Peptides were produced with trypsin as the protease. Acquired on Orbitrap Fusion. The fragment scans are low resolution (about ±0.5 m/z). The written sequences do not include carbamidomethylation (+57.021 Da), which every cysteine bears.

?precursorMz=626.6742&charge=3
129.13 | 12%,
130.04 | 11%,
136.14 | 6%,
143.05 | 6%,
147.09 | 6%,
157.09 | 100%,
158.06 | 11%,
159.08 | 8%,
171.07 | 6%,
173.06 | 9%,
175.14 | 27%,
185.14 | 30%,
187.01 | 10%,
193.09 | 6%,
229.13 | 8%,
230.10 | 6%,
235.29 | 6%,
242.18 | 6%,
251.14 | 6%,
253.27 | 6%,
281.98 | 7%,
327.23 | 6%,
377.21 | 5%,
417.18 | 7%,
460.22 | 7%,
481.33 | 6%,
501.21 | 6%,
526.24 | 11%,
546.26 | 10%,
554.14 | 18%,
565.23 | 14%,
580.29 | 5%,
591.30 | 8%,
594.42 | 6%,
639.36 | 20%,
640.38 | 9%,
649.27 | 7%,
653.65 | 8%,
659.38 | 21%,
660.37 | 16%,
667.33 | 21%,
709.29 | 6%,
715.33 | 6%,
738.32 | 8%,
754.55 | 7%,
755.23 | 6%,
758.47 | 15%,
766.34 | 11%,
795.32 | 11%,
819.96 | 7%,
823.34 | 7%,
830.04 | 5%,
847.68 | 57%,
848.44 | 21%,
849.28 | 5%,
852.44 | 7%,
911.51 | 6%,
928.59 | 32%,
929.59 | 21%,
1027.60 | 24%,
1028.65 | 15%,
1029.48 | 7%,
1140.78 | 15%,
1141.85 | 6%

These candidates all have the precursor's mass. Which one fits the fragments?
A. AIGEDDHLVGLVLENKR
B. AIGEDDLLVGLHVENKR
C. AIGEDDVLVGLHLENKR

Answer: A
A count of matched b and y ions gives 16 for A, 11 for B and 11 for C.

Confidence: 99%
Matched peaks:
175.14 y1
546.26 y4
659.38 y5
758.47 y6
928.59 y8
1027.60 y9
1140.78 y10
639.36 y11²⁺
754.55 y13²⁺
847.68 y15²⁺
185.14 b2
242.18 b3
738.32 b7
667.33 b13²⁺
852.44 b16²⁺
911.51 y8-NH3
157.09 y1-H2O or a2
929.59 y8 M+1
1028.65 y9 M+1
1141.85 y10 M+1